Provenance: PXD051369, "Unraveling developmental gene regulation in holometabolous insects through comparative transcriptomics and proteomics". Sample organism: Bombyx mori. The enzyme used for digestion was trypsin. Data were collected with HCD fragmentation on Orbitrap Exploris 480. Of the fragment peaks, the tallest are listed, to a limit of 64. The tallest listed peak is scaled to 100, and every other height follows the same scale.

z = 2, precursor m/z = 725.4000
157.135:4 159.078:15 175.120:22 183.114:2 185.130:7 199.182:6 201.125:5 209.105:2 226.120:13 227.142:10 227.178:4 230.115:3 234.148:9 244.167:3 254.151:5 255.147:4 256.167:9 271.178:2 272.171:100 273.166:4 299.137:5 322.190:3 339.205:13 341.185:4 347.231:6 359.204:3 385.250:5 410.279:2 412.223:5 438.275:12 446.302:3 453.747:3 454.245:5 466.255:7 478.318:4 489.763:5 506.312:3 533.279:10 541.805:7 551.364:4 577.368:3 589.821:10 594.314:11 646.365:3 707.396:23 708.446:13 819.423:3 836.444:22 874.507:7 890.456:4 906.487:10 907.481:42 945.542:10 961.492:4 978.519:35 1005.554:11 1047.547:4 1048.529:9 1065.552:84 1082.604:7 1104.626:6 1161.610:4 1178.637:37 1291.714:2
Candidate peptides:
1. SAILSAAELQH[+57.0215]PR (0.90)
Chemical formula: C62H104N20O20
Monoisotopic mass: 1448.7736 Da
Mass error: +8.2 ppm
Intensity explained: 67%
Bonds covered: 10 of 12
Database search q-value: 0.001
Precursor neutral mass: 1448.785 Da
Residues the ladder does not order: S1-A2
Matched peaks: internal AI-CO 157.135 | b(2) 159.078 | y(1) 175.120 | internal LS-H2O 183.114 | internal AI 185.130 | internal IL-CO 199.182 | internal LS 201.125 | internal IL 227.178 | internal SAA 230.115 | a(3) 244.167 | b(3)-H2O 254.151 | y(2)-NH3 255.147 | y(2) 272.171 | b(4) 385.250 | y(7) 2+ 454.245 | y(3) 466.255 | y(8) 2+ 489.763 | y(9) 2+ 533.279 | b(11) 2+ 589.821 | y(4) 594.314 | y(11) 2+ 646.365 | y(5) 707.396 | y(6)-NH3 819.423 | y(6) 836.444 | y(7)-NH3 890.456 | y(7) 907.481 | y(8)-NH3 961.492 | y(8) 978.519 | y(9)-H2O 1047.547 | y(9)-NH3 1048.529 | y(9) 1065.552 | y(11) 1291.714